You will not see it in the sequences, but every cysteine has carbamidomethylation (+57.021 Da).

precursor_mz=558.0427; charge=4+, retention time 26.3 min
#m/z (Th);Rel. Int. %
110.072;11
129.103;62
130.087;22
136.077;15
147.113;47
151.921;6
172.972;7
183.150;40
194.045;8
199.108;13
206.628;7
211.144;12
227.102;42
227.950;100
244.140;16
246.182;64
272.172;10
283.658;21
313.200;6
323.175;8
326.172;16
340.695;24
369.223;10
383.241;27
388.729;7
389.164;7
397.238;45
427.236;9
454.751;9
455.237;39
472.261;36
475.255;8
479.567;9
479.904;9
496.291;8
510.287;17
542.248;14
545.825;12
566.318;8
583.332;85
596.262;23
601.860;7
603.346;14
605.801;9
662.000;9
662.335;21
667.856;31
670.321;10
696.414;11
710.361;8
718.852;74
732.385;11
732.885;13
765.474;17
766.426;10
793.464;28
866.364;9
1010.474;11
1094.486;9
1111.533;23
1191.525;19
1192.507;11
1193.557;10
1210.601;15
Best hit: RSPNKPLPEVTDEYKNDVK
Confidence: 0.99
Formula: C97H157N27O33 | Calculated monoisotopic mass: 2228.1437 Da | Precursor mass error: -0.9 ppm | Intensity explained: 69% | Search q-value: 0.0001
Explained peaks:
- b5+, 583.33
- y12++, 718.85
- y2+, 246.18
- y1-H2O+, 129.10
- y1+, 147.11
- b7++, 397.24
- internal PE, 227.10
- internal PL-CO, 183.15
- b4+, 455.24
- b12++, 667.86
- b7+, 793.46
- b6++, 340.70
- y9+, 1111.53
- y1-NH3+, 130.09
- b5-NH3++, 283.66
- b9++, 510.29
- a7+, 765.47
- b2+, 244.14
- internal PEV, 326.17
- imm(Y), 136.08
- y10+, 1210.60
- y5+, 603.35
- internal PEVTD, 542.25
- b13++ isotope, 732.89
- internal PE-CO, 199.11
- internal PL, 211.14
- y8+, 1010.47
- b13++, 732.39
- y10-NH3+, 1193.56
- y11++, 670.32
- y10++, 605.80
- y9-NH3+, 1094.49
- b17+++, 662.00
- y12+++ isotope, 479.90
- y12+++, 479.57
- y4+, 475.26
- b7-NH3++, 388.73
- a3+, 313.20

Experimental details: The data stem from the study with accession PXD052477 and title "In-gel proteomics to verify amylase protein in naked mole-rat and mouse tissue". Species listed for the study: Mus musculus and Heterocephalus glaber. The study asks how naked mole-rat hearts handle glycogen under anoxia and whether amylase protein is present in naked mole-rat and mouse organs. Heart, liver and brain homogenates from both species were separated by SDS-PAGE, and bands in the expected amylase size ranges were excised and analysed by proteomics to verify amylase. Sample details: extract: in-gel tryptic digest. Digest: trypsin. The spectra come from Orbitrap Exploris 480, and fragmentation was by HCD.